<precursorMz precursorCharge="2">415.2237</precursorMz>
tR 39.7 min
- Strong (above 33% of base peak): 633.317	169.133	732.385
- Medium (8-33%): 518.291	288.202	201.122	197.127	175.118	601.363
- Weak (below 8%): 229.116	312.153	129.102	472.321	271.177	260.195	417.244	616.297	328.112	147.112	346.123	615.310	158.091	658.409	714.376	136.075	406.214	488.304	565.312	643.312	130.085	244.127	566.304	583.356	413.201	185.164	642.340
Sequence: PVDTEIR - 99%
Monoisotopic mass: 828.4341 Da | Cleavages seen: 6 of 6 | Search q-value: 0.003 | From protein: Vitellogenin-6 (vit-6, P18948) | Protein's organism: Caenorhabditis elegans | Residues whose order the peaks leave open: none
Marked peaks:
  175.118 y1
  288.202 y2
  417.244 y3
  518.291 y4
  633.317 y5
  732.385 y6
  197.127 b2
  312.153 b3
  413.201 b4
  158.091 y1-NH3
  271.177 y2-NH3
  615.310 y5-H2O
  714.376 y6-H2O
  169.133 a2
  406.214 parent-H2O^2
  328.112 internal DTE-H2O
  346.123 internal DTE

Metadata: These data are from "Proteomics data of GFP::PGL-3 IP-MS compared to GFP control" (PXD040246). Sample organism: Caenorhabditis elegans. Sample details: material: embryos; treatment: heat stress (26 °C); extract: GFP-Trap immunoprecipitation. Digestion: trypsin. Note that the data were acquired on Orbitrap Exploris 480 with HCD fragmentation.